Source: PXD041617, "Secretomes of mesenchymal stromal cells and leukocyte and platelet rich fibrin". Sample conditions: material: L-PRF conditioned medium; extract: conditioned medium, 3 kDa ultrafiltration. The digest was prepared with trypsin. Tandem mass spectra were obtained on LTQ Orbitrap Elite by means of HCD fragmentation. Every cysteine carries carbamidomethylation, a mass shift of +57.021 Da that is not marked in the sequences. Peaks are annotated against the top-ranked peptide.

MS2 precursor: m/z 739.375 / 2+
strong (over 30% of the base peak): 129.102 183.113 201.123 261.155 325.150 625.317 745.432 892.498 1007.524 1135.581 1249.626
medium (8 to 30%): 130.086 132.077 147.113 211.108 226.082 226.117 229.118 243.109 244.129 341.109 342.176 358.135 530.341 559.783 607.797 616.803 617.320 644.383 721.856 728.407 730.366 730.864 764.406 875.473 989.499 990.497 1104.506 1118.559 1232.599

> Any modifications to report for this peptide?
Nope.

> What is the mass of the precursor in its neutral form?
The calculation (m/z − 1.00728) × 2 returns 1476.735 Da.

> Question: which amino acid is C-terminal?
Lysine [K].

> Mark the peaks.
y1 (147.113); y2 (261.155); y4 (530.341); y5 (644.383); y6 (745.432); y7 (892.498); y8 (1007.524); y9 (1135.581); y10 (1249.626); y10^2 (625.317); b2 (229.118); b9 (1104.506); y1-H2O (129.102); y1-NH3 (130.086); y2-NH3 (244.129); y6-NH3 (728.407); y7-NH3 (875.473); y8-NH3 (990.497); y9-NH3 (1118.559); y9-NH3^2 (559.783); y10-NH3 (1232.599); y10-NH3^2 (616.803); b2-H2O (211.108); b3-H2O (325.150); a2 (201.123); precursor-H2O^2 (730.366); precursor-NH3^2 (730.864); internal-NQ (243.109); internal-VNQ (342.176); internal-NQD (358.135)

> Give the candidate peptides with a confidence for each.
{"EVNQDFTNRINK": "99%"}

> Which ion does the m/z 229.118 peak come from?
m/z: 229.118 | Ion: b2 | Description: the first 2 residues (EV), charge 1+

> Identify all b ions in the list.
b2 and b9.